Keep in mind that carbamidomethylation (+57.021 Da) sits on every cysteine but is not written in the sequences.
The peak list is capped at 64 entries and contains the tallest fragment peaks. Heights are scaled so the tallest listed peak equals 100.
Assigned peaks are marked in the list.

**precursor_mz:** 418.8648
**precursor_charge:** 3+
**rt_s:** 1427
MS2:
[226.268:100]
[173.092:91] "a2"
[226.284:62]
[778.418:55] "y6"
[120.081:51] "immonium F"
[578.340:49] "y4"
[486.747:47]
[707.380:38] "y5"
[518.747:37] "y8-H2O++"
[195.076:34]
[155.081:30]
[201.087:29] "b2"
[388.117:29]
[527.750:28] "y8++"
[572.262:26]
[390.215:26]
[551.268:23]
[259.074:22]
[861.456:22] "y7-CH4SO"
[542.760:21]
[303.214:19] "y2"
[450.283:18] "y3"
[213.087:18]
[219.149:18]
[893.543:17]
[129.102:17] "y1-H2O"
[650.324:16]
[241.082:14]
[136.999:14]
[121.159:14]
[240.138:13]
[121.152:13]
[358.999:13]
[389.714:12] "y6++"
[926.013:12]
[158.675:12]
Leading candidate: AEEM(ox)AEQFRK (very high)
Mods: oxidation on M4
Molecular formula: C52H83N15O19S
Theoretical neutral mass: 1253.5710 Da
Mass error: +1.2 ppm
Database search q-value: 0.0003
Protein match: Ribosomal protein S1 homologue (S1, Q70DX8)
Species: Chlamydomonas reinhardtii
Stretches of unproven order: A1-E2, E3-M4, R9-K10

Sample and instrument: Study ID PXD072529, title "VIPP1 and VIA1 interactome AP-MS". Organisms in this study: Synechocystis sp. PCC 6803 and Chlamydomonas reinhardtii. The digest was prepared with trypsin. Ions fragmented via HCD.